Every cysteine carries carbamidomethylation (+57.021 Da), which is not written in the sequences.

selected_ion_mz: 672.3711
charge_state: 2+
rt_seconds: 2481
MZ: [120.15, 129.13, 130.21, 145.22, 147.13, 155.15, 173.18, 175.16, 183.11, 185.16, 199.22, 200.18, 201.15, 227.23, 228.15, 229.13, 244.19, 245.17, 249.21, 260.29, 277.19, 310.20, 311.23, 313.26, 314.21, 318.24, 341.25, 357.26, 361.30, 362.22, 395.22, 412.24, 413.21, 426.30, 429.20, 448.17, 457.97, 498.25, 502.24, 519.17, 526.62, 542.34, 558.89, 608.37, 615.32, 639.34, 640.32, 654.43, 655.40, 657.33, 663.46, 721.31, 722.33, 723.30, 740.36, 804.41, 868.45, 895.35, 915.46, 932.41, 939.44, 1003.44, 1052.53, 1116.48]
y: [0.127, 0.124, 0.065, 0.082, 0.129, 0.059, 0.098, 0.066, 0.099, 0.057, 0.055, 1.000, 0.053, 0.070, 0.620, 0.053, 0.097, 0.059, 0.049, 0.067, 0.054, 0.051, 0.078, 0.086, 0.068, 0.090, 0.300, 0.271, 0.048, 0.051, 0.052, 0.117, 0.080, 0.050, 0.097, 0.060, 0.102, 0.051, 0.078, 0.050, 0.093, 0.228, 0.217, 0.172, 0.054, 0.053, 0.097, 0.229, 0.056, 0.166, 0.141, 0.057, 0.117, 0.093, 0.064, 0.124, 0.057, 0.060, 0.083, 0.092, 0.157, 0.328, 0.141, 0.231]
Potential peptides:
* NILAQM[Oxidation]N[Deamidated]GKPLK 0.99
Modifications: oxidation on M6 and deamidation on N7 | Monoisotopic mass: 1342.7279 Da | Precursor mass error: -0.2 ppm | Share of listed intensity explained: 58% | Bond coverage: 10 of 11 | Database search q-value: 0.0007 | Order taken from the database: G8-K9
Fragment matches: 147.13 is y1, 260.29 is y2, 357.26 is y3, 542.34 is y5, 657.33 is y6, 804.41 is y7, 932.41 is y8, 1003.44 is y9, 502.24 is y9^2+, 1116.48 is y10, 558.89 is y10^2+, 615.32 is y11^2+, 228.15 is b2, 341.25 is b3, 412.24 is b4, 129.13 is y1-H2O, 639.34 is y6-H2O, 640.32 is y6-NH3, 915.46 is y8-NH3, 395.22 is b4-NH3, 200.18 is a2, 313.26 is a3, 663.46 is precursor-H2O^2+

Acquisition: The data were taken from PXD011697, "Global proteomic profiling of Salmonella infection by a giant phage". Origin (species): Salmonella phage SPN3US. The protease used was trypsin. These spectra were measured on Orbitrap Fusion Lumos. Fragment tolerance: 0.5 m/z.